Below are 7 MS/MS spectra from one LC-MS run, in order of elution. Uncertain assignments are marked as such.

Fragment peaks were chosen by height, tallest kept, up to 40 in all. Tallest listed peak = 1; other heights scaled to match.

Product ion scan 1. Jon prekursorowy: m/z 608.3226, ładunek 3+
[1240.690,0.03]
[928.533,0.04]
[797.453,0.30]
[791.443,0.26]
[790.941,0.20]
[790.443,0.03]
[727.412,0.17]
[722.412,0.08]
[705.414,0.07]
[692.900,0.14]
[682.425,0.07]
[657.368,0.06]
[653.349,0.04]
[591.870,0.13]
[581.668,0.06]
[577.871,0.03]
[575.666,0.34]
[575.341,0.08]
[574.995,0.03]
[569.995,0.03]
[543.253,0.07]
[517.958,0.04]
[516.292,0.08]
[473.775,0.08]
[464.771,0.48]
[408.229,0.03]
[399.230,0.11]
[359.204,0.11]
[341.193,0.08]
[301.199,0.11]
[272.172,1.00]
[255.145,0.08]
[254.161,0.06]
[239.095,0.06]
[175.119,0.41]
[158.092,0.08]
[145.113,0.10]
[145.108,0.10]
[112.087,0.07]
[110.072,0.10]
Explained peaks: 175.119 is y1+ +R | 272.172 is y2+ +P | 682.425 is b3+ +(+144.10)-HK(+144.10)Q | 797.453 is b4+ +D | 399.230 is b4++ | 591.870 is b6++ +IK(+144.10) | 692.900 is b8++ +SD | 158.092 is y1-NH3+ | 254.161 is y2-H2O+ | 255.145 is y2-NH3+ | 341.193 is y3-H3PO4+ | 543.253 is y5-H3PO4+ | 408.229 is y6-H3PO4++ | 928.533 is y7-H3PO4+ | 464.771 is y7-H3PO4++ | 722.412 is y10-H3PO4++ | 727.412 is b9-H3PO4++ | 575.666 is prec-H3PO4+++ | 516.292 is int(K(+144.10)QD) | 110.072 is imm. H | 112.087 is imm. R-NH3 | 145.108 is cleaved tag
ID: (+144.10)-HK(+144.10)QDIK(+144.10)SDS(+79.97)PR
Estimated probability: 98%

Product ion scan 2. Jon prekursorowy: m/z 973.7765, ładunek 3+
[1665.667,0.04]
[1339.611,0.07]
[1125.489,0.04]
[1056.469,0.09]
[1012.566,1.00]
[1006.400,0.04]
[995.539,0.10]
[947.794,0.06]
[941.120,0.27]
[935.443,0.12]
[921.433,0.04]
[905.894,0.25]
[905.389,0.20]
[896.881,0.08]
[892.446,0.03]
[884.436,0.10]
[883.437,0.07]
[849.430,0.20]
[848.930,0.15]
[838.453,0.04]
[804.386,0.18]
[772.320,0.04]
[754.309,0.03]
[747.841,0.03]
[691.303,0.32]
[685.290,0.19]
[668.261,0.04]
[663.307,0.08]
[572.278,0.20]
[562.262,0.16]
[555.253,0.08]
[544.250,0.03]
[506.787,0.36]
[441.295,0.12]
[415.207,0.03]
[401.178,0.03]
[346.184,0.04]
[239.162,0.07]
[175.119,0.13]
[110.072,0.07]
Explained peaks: 175.119 is y1+ +R | 572.278 is y5+ | 1012.566 is y8+ +PAK(+144.10) | 506.787 is y8++ | 848.930 is y14++ | 346.184 is b3+ +(+144.10)-GGS | 562.262 is b5+ +SE | 691.303 is b6+ +E | 804.386 is b7+ +L | 1056.469 is b9+ +HD | 401.178 is y3-NH3+ | 555.253 is y5-NH3+ | 995.539 is y8-NH3+ | 883.437 is y15-H3PO4++ | 415.207 is b4-H2O+ | 544.250 is b5-H2O+ | 1125.489 is b10-H3PO4+ | 905.389 is b16-H3PO4++ | 663.307 is a6+ | 941.120 is prec-H3PO4+++ | 441.295 is int(PAK(+144.10)) | 685.290 is int(PRDNSD) | 110.072 is imm. H | 849.430 is y14++ isotope | 905.894 is b16-H3PO4++ isotope
ID: (+144.10)-GGSSEELHDS(+79.97)PRDNSDPAK(+144.10)PGNER
Estimated probability: 90%

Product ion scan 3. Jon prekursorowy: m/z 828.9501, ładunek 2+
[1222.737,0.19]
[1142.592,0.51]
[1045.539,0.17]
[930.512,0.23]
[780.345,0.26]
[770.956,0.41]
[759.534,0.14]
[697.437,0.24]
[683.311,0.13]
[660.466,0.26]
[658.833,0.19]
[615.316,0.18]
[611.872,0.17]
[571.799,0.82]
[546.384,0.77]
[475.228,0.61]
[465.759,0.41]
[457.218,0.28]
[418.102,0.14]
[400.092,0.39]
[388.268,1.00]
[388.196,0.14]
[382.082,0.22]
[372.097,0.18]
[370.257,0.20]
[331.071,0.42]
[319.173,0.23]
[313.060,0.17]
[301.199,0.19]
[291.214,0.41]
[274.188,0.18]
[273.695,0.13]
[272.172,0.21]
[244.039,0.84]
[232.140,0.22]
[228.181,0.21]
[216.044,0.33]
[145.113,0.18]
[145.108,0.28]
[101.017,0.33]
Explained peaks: 291.214 is y1+ +K(+144.10) | 388.268 is y2+ +P | 660.466 is y3+ +K(+144.10) | 759.534 is y4+ +V | 232.140 is b1+ +(+144.10)-S | 319.173 is b2+ +S | 274.188 is y1-NH3+ | 370.257 is y2-H2O+ | 388.196 is b3-H3PO4+ | 475.228 is b4-H3PO4+ | 697.437 is int(PEVVK(+144.10)) | 145.108 is cleaved tag
ID: (+144.10)-SSS(+79.97)SPEVVK(+144.10)PK(+144.10)
Estimated probability: 70%
Next best: (+144.10)-SSSS(+79.97)PEVVK(+144.10)PK(+144.10) - 30%
Too few site-determining ions to place the modification firmly.

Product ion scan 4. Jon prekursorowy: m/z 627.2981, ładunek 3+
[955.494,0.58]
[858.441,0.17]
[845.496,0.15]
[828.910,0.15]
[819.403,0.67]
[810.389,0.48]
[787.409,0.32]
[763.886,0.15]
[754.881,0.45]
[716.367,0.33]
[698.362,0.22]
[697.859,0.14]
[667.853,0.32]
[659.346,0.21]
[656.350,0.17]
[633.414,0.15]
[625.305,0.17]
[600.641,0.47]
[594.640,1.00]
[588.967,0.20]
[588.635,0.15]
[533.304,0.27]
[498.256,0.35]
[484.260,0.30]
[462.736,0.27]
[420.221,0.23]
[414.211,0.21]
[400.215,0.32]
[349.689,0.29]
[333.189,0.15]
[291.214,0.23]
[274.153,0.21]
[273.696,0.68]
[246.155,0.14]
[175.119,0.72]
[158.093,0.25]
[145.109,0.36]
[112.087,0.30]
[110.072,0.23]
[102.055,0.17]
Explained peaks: 175.119 is y1+ +R | 333.189 is y3+ +GT | 420.221 is y4+ +S | 533.304 is y5+ +L | 274.153 is b1+ +(+144.10)-E | 349.689 is b5++ | 414.211 is b6++ +E | 462.736 is b7++ +P | 498.256 is b8++ +A | 158.093 is y1-NH3+ | 659.346 is y7-H3PO4+ | 716.367 is y8-H3PO4+ | 787.409 is y9-H3PO4+ | 858.441 is y10-H3PO4+ | 955.494 is y11-H3PO4+ | 697.859 is y15-H3PO4++ | 754.881 is y16-H3PO4++ | 810.389 is b6-NH3+ | 625.305 is b12-H3PO4++ | 246.155 is a1+ | 594.640 is prec-H3PO4+++ | 102.055 is imm. E | 112.087 is imm. R-NH3 | 145.109 is cleaved tag | 698.362 is y15-H3PO4++ isotope
ID: (+144.10)-ENGPREPAAGGS(+79.97)LSGTR
Estimated probability: 99%

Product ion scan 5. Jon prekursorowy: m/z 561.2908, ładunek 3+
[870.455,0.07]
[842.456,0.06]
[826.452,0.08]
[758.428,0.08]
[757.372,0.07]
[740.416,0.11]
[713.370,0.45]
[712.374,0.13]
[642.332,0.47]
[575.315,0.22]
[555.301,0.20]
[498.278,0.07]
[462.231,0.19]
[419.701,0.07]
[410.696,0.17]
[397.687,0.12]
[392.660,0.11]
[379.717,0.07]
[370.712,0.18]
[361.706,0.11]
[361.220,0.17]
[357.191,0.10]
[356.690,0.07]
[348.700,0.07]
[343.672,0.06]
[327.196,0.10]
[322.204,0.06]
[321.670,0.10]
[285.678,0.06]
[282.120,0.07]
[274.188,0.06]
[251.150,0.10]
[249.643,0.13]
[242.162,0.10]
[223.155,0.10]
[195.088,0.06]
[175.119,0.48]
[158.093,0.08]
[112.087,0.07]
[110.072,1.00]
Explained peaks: 175.119 is y1+ +R | 274.188 is y2+ +V | 361.220 is y3+ +S | 498.278 is y4+ +H | 249.643 is y4++ | 555.301 is y5+ +G | 642.332 is y6+ +S | 321.670 is y6++ | 713.370 is y7+ +A | 357.191 is y7++ | 826.452 is y8+ +L | 158.093 is y1-NH3+ | 242.162 is b3-H3PO4++ | 285.678 is b4-H3PO4++ | 758.428 is b6-H3PO4+ | 379.717 is b6-H3PO4++ | 419.701 is b6-H2O++ | 195.088 is int(GH) | 282.120 is int(SGH) | 110.072 is imm. H | 112.087 is imm. R-NH3
ID: (+144.10)-RLS(+79.97)STSLASGHSVR
Estimated probability: 80%
Next best: (+144.10)-RLSS(+79.97)TSLASGHSVR - 15%
Too few site-determining ions to place the modification firmly.

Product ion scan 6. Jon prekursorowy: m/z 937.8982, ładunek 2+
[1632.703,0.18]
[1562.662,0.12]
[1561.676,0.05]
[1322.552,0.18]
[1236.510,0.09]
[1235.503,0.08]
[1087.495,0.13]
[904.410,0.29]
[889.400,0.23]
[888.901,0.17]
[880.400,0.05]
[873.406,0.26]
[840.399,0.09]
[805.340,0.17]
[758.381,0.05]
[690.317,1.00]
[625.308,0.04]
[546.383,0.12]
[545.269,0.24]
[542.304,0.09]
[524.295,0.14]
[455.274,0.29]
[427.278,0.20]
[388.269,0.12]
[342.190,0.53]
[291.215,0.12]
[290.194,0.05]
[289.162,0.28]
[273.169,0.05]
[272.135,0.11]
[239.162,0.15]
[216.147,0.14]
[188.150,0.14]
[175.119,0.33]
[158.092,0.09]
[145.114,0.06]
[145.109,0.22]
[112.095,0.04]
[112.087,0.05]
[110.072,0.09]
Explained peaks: 175.119 is y1+ +R | 289.162 is y2+ +N | 690.317 is y6+ | 805.340 is y7+ +D | 904.410 is y8+ +V | 1235.503 is y11+ +SED | 1322.552 is y12+ +S | 216.147 is b1+ +(+144.10)-A | 273.169 is b2+ +G | 158.092 is y1-NH3+ | 272.135 is y2-NH3+ | 1561.676 is y15-H3PO4+ | 342.190 is b3-H3PO4+ | 455.274 is b4-H3PO4+ | 542.304 is b5-H3PO4+ | 758.381 is b7-H3PO4+ | 873.406 is b8-H3PO4+ | 1087.495 is b10-H3PO4+ | 188.150 is a1+ | 888.901 is prec-H3PO4++ | 112.087 is imm. R-NH3 | 145.109 is cleaved tag | 889.400 is prec-H3PO4++ isotope | 1236.510 is y11+ isotope
ID: (+144.10)-AGS(+79.97)LSSEDVDGSQENR
Estimated probability: 99%

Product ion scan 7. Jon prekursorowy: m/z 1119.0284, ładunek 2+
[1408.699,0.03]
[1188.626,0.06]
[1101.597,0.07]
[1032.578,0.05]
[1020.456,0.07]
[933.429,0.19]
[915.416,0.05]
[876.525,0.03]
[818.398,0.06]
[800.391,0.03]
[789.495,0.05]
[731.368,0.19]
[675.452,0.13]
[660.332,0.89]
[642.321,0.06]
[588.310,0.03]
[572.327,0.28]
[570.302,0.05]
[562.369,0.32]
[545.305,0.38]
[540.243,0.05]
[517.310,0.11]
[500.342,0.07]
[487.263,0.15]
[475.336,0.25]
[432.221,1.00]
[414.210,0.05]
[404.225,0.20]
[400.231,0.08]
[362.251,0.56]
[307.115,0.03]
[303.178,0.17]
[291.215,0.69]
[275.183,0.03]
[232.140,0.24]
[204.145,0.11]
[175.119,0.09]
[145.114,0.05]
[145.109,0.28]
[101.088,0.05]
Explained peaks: 291.215 is y1+ +K(+144.10) | 362.251 is y2+ +A | 475.336 is y3+ +L | 562.369 is y4+ +S | 675.452 is y5+ +L | 789.495 is y6+ +N | 876.525 is y7+ +S | 232.140 is b1+ +(+144.10)-S | 303.178 is b2+ +A | 432.221 is b3+ +E | 545.305 is b4+ +L | 660.332 is b5+ +D | 731.368 is b6+ +A | 818.398 is b7+ +S | 933.429 is b8+ +D | 1020.456 is b9+ +S | 1032.578 is y9-H3PO4+ | 1408.699 is y13-H3PO4+ | 414.210 is b3-H2O+ | 642.321 is b5-H2O+ | 800.391 is b7-H2O+ | 915.416 is b8-H2O+ | 204.145 is a1+ | 275.183 is a2+ | 404.225 is a3+ | 517.310 is a4+ | 145.109 is cleaved tag
ID: (+144.10)-SAELDASDSSS(+79.97)SSNLSLAK(+144.10)
Estimated probability: 50%
Next best: (+144.10)-SAELDASDSSSS(+79.97)SNLSLAK(+144.10) - 30%; (+144.10)-SAELDASDSS(+79.97)SSSNLSLAK(+144.10) - 15%
Too few site-determining ions to place the modification firmly.

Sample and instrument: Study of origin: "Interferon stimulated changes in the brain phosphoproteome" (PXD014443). This one is from Mus musculus. Sample conditions: material: primary astrocytes; extract: singly phosphorylated peptides; fraction: 2. The enzyme used for digestion was trypsin. Analysis was carried out on Q Exactive.